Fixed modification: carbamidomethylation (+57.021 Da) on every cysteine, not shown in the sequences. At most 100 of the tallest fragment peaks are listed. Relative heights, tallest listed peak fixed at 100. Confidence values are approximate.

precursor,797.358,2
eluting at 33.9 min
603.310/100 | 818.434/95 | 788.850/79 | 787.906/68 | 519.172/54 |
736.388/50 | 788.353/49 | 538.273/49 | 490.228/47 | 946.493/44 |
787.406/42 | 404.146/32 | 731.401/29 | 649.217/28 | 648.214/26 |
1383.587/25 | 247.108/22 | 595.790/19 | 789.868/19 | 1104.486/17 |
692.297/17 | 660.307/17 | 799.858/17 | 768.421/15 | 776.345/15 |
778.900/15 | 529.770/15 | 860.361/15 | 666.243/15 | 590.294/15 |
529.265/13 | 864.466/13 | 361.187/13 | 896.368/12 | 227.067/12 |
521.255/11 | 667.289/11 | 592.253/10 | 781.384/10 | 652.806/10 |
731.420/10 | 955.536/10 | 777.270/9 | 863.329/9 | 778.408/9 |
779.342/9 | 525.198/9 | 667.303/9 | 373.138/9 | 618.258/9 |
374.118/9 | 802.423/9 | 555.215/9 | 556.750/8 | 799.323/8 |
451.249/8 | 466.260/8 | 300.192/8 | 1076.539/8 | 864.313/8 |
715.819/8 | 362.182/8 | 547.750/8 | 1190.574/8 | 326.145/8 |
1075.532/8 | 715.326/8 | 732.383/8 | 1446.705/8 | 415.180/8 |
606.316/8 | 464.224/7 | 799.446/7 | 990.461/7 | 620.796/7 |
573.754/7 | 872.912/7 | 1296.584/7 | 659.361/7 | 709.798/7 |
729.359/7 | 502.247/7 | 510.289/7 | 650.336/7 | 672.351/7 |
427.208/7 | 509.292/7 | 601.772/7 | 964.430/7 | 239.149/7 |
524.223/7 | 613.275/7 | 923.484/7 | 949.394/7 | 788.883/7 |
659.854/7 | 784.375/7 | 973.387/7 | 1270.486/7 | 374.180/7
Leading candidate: [-17.0265]-QYEDEQSKLEADR, very strong, 99%
Modified residues: cyclisation to pyroglutamate on the N-terminus; Elemental formula: C66H100N18O28; Theoretical neutral mass: 1592.6954 Da; Explained intensity: 47%; Observed mass: 1592.701 Da
Labelled peaks:
m/z 603.31: y(5)
m/z 818.43: y(7)
m/z 788.85: precursor-NH3++
m/z 519.17: b(4)
m/z 788.35: precursor-H2O++
m/z 538.27: y(9)++
m/z 490.23: y(4)
m/z 946.49: y(8)
m/z 404.15: b(3)
m/z 731.40: y(6)
m/z 648.21: b(5)
m/z 247.11: a(2)
m/z 595.79: y(10)++
m/z 1104.49: b(9)
m/z 660.31: y(11)++
m/z 529.77: y(9)-H2O++ M+1
m/z 529.27: y(9)-H2O++
m/z 361.19: y(3)
m/z 373.14: DEQ internal
m/z 374.12: EDE internal
m/z 1076.54: y(9) M+1
m/z 1190.57: y(10)
m/z 1075.53: y(9)
m/z 973.39: b(8)-H2O

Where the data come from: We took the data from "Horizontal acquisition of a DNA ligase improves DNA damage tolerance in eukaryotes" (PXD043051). The sample was taken from Adineta vaga. Sample details: material: whole animal soluble protein extract. Digested with trypsin. These spectra were measured on timsTOF Pro.